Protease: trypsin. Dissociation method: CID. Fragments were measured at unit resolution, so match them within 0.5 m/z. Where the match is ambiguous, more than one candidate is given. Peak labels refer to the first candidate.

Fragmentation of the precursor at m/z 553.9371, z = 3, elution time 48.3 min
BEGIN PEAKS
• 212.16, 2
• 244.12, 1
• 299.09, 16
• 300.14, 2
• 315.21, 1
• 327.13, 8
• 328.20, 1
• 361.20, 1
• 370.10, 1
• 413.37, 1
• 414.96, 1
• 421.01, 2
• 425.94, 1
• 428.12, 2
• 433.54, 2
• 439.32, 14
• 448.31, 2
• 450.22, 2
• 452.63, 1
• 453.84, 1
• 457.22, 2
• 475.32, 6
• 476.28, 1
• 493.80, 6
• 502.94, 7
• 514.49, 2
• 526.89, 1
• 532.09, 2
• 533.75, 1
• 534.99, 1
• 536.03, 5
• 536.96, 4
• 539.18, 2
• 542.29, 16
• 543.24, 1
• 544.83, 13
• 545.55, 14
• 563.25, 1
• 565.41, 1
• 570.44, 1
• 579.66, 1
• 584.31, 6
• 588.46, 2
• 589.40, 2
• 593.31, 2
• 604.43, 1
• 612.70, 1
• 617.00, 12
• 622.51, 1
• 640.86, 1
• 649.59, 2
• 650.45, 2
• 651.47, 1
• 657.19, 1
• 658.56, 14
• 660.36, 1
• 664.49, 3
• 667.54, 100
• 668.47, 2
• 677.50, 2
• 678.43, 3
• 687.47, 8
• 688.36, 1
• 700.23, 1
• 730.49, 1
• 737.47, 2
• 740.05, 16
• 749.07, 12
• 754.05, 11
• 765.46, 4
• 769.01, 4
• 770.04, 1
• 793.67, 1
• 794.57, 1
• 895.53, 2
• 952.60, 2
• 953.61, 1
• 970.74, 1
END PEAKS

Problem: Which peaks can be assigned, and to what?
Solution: a2 299.09 | b2 327.13 | b3 428.12 | y4 475.32 | y4 13C 476.28 | y9²⁺ 544.83 | b10-H2O²⁺ 584.31 | y10²⁺ 588.46 | y11²⁺ 617.00 | y12-H2O²⁺ 658.56 | y12²⁺ 667.54 | y13-H2O²⁺ 740.05 | y13²⁺ 749.07

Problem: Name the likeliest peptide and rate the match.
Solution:
#1 YYTGSRDENVLSQK - near certain, 99%

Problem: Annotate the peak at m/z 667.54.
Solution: m/z 667.54: y12²⁺, the last 12 residues (TGSRDENVLSQK), charge 2+.

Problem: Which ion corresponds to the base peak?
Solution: That peak, m/z 667.54, is y12²⁺: the last 12 residues (TGSRDENVLSQK), charge 2+.